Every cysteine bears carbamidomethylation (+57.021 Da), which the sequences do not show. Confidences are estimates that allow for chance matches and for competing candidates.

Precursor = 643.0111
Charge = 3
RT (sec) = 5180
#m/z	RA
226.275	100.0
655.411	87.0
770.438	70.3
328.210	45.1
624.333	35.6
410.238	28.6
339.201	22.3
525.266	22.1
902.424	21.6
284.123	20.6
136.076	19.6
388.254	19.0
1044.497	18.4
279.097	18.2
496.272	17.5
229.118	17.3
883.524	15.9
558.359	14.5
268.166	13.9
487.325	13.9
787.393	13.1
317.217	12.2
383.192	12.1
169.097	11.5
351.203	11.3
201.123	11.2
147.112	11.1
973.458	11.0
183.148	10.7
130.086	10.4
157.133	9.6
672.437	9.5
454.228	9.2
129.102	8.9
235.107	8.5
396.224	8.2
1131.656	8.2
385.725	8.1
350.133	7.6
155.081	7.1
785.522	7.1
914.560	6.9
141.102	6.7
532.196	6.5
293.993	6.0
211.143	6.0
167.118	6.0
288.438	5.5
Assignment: VEGPIQYDAAIDPAVAAVK
ID confidence: very strong
Next best: none
Monoisotopic mass: 1926.0098 Da | Precursor error: +0.8 ppm | Cleavages seen: 15 of 18 | Source protein: Phosphate acetyltransferase (CHLRE_17g699000v5, A0A2K3CNT9) | Protein positions: 708-726 | Taxon: Chlamydomonas reinhardtii | Measured neutral mass: 1926.011 Da | Residues the ladder does not order: V1-E2, G3-P4, A17-V18
Identified fragments: 129.102 is y1-H2O, 130.086 is y1-NH3, 136.076 is immonium Y, 141.102 is internal PA-CO, 147.112 is y1, 155.081 is internal GP, 169.097 is internal PA, 183.148 is internal PI-CO, 201.123 is a2, 211.143 is internal PI, 229.118 is b2, 268.166 is internal GPI, 279.097 is internal YD, 284.123 is internal EGP, 317.217 is y3, 328.210 is y7++, 339.201 is internal PIQ, 350.133 is internal YDA, 383.192 is b4, 385.725 is y8++, 388.254 is y4, 396.224 is internal GPIQ, 410.238 is internal PAVAA, 487.325 is y5, 496.272 is b5, 558.359 is y6, 624.333 is b6, 655.411 is y7, 770.438 is y8, 787.393 is b7, 883.524 is y9, 902.424 is b8, 973.458 is b9, 1044.497 is b10

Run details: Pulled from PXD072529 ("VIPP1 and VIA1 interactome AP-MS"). Species listed for the study: Synechocystis sp. PCC 6803 and Chlamydomonas reinhardtii. Sample conditions: extract: co-immunoprecipitation eluate, in-gel trypsin digest. Digestion protease: trypsin. The method of fragmentation was HCD.